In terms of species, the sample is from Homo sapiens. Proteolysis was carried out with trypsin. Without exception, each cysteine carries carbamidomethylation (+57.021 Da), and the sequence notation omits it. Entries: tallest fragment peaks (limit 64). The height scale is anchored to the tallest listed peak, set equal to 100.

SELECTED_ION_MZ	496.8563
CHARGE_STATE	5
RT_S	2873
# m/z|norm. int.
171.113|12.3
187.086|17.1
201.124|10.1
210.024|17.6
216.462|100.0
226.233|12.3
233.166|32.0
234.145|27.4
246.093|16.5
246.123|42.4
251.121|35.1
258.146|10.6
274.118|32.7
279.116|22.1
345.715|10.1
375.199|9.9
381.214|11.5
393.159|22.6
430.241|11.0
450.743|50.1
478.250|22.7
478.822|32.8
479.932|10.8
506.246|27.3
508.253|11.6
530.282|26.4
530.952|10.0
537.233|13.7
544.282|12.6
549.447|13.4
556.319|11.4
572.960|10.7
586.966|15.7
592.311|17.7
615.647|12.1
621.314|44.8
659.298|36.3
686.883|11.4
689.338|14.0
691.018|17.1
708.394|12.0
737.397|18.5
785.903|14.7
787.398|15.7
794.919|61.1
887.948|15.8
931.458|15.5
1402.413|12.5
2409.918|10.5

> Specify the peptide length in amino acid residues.
It has 21 residues.

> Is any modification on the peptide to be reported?
No, none.

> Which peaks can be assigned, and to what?
234.145 y2 | 381.214 y3 | 544.282 y4 | 659.298 y5 | 787.398 y6 | 450.743 y7^2 | 508.253 y8^2 | 686.883 y11^2 | 737.397 y12^2 | 794.919 y13^2 | 530.282 y13^3 | 887.948 y14^2 | 592.311 y14^3 | 931.458 y15^2 | 621.314 y15^3 | 279.116 b2 | 506.246 b5 | 785.903 y13-H2O^2 | 251.121 a2 | 478.250 a5 | 171.113 internal IG | 201.124 internal LS | 246.123 internal SW-CO | 258.146 internal GLS | 274.118 internal SW

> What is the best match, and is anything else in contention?
MFIGGLSWDTTKKDLKDYFSK
Assignment confidence: 99%
Lower-ranked matches: -

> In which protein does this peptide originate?
Heterogeneous nuclear ribonucleoprotein D0 (HNRNPD, Q14103), residues 99 to 119.

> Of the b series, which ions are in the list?
b2 and b5.